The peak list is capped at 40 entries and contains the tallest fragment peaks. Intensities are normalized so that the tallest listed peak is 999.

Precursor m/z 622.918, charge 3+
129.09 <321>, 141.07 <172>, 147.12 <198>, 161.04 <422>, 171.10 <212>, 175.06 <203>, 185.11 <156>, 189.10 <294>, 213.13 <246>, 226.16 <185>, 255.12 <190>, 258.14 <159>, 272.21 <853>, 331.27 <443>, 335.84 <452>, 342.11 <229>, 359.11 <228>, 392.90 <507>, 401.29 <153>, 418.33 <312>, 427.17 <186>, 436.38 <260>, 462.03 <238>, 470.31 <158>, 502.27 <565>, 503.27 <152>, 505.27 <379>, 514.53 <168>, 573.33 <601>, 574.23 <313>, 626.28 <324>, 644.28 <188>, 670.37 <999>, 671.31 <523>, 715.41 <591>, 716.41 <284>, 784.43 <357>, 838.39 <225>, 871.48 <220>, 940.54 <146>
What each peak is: nothing assigned
Best match: no reliable match
Precursor neutral mass: 1865.732 Da

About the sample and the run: In terms of species, the sample is from Mus musculus. MS/MS acquired on Orbitrap Fusion Lumos. Fragments were measured at unit resolution, so match them within 0.5 m/z.